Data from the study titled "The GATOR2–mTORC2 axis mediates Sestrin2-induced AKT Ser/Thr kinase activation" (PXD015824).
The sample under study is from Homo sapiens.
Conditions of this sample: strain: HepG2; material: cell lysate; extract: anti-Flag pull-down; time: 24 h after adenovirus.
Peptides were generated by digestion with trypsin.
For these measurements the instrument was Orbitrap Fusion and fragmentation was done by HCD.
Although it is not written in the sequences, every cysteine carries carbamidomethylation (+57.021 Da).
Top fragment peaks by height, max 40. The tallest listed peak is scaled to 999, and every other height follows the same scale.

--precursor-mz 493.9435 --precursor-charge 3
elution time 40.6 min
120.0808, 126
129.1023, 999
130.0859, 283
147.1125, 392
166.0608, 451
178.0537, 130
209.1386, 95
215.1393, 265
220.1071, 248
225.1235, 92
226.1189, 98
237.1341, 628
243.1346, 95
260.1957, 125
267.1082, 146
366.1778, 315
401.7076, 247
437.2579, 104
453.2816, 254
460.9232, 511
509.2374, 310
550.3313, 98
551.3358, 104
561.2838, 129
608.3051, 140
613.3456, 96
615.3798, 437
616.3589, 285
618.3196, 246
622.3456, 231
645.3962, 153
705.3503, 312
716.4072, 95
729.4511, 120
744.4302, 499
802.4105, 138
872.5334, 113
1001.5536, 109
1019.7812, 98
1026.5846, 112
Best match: VHELEKENLQLK - confident
PTMs: none
Molecular formula: C65H110N18O21
Monoisotopic mass: 1478.8093 Da
Mass error: -0.4 ppm
Bonds covered: 9 of 11
Source protein: Protein Daple (CCDC88C, Q9P219)
Residues: 380-391
Observed mass: 1478.809 Da
Order taken from the database: N8-Q10
What each peak is:
129.1023 y1-H2O
130.0859 y1-NH3
147.1125 y1
209.1386 a2
237.1341 b2
260.1957 y2
366.1778 b3
460.9232 y11 3+
509.2374 internal HELE
608.3051 b5
613.3456 y10-H2O 2+
615.3798 y5
622.3456 y10 2+
744.4302 y6
872.5334 y7
1001.5536 y8